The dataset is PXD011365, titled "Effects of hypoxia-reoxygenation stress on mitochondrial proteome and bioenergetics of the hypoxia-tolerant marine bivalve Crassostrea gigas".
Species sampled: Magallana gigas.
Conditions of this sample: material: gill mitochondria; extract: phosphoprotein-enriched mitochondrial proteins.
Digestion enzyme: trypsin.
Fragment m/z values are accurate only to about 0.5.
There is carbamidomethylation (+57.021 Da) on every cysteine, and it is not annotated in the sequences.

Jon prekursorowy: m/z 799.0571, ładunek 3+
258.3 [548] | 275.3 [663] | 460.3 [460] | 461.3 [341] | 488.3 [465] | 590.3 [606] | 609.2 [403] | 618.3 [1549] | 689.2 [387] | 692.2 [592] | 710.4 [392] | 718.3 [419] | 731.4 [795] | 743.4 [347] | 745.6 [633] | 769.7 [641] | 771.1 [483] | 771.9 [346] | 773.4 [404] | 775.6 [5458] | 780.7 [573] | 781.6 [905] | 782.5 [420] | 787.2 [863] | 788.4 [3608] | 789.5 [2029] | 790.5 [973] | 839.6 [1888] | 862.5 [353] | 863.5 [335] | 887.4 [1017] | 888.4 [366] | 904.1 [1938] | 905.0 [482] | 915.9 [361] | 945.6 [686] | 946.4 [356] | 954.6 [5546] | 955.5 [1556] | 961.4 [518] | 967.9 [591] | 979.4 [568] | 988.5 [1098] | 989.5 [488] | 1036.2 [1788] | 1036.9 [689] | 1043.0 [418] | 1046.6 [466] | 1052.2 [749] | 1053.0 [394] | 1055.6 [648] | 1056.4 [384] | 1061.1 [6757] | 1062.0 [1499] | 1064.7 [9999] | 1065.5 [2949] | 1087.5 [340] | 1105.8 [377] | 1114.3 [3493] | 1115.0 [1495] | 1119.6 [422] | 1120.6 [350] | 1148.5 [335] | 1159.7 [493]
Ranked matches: {"APVGYTESTGTIVEQSGKEADQK": "99%"}
Modifications: none | Error: -2.3 ppm | Intensity explained: 51% | Residues whose order the peaks leave open: A1-P2, V3-G4, T6-T9, G10-V13, E14-Q15, G17-D21, Q22-K23
Peak labels: 275.3 y2 +QK, 775.6 y7, 862.5 y8 +S, 1119.6 y10 +EQ, 745.6 y14++, 954.6 y18++, 1036.2 y19++ +Y, 1114.3 y21++ +VG, 488.3 b5, 1061.1 b21++, 258.3 y2-NH3, 787.2 y15-H2O++, 839.6 y16++ or b17++, 1064.7 y20++ or b11, 1120.6 y10 13C